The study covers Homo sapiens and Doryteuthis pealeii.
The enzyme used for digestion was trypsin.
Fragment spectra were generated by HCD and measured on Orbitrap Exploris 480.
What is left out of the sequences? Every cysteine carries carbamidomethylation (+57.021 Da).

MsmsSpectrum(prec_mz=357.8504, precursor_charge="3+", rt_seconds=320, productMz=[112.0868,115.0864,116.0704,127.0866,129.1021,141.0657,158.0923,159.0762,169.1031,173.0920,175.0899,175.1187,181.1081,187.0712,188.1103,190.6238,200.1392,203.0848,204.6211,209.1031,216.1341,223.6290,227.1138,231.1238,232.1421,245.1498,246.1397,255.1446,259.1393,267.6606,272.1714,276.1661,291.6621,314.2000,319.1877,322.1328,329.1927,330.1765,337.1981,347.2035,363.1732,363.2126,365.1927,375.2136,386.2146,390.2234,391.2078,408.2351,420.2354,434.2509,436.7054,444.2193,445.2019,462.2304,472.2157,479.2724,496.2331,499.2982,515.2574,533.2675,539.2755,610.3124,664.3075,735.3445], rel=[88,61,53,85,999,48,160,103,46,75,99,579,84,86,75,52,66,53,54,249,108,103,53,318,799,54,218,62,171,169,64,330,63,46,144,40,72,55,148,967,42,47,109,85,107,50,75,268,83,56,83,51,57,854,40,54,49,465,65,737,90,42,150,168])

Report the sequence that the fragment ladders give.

The uncharged mass of the precursor at m/z 357.8504 (3+) is 1070.529 Da.

The y ladder begins at 19.018 (water plus a proton) and is read from the C-terminus:
y1 175.1187: +156.1009 = R
y2 276.1661: +101.0474 = T
y3 347.2035: +71.0374 = A
y4 462.2304: +115.0269 = D
y5 533.2675: +71.0371 = A
y6 664.3075: +131.0400 = M
y7 735.3445: +71.0370 = A
Mass difference, last y ion to MH+: 336.19 = a gap, left open

b series, read from the N-terminus, beginning at a proton (1.007):
b2 200.1392: +199.1319 = a gap that may be A + K (this step gives no order)
b3 337.1981: +137.0589 = H
b4 408.2351: +71.0370 = A
b5 539.2755: +131.0404 = M
b6 610.3124: +71.0369 = A

From these steps alone: <gap 199.1319>HAMADATR.

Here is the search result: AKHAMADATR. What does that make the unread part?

- AK: calculated 199.132, observed 199.1319
Whole peptide: calculated 1070.529 Da, measured 1070.529.

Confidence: 99%
Explained peaks:
347.20,y3
462.23,y4
533.27,y5
175.12,y1
276.17,y2
408.24,b4
209.10,HA internal
259.14,y2-NH3
735.34,y7
158.09,y1-NH3
664.31,y6
337.20,b3
319.19,b3-H2O
159.08,AD-CO internal
175.09,AM-CO internal
539.28,b5
112.09,Imm-R-NH3
187.07,AD internal
181.11,HA-CO internal
436.71,y8++
391.21,b4-NH3
173.09,AT internal
329.19,y3-H2O
200.14,b2
515.26,y5-H2O
445.20,y4-NH3
330.18,y3-NH3
204.62,b4++
203.08,AM internal
444.22,y4-H2O
390.22,b4-H2O
169.10,b3++
610.31,b6
363.17,b7++